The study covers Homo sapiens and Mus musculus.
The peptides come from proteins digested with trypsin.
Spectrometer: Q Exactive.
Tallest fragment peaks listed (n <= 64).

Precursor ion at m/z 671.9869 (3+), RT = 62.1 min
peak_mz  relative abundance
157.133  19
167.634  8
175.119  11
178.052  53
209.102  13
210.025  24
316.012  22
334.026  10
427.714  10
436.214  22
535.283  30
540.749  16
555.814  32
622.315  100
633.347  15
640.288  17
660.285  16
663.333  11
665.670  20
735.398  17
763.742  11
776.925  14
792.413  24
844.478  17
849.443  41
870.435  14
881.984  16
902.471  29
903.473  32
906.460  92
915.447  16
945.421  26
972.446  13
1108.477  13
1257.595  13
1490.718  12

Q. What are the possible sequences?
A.
  AGGSC[Carbamidomethyl]RAPSTYGGGLSVSSSR (prob. 0.99)

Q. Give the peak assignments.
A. 175.12 is y1, 436.21 is y4, 535.28 is y5, 622.32 is y6, 660.29 is b7, 735.40 is y7, 792.41 is y8, 849.44 is y9, 906.46 is y10, 945.42 is b10, 1108.48 is b11, 1257.60 is y13

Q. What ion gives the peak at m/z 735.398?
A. The peak at m/z 735.398 is y7: the last 7 residues (LSVSSSR), charge 1+.

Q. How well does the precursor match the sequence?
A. Theory gives m/z 671.9851; the error is then +2.7 ppm.

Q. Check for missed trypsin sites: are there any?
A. Cleavage was missed after R6, for a total of 1.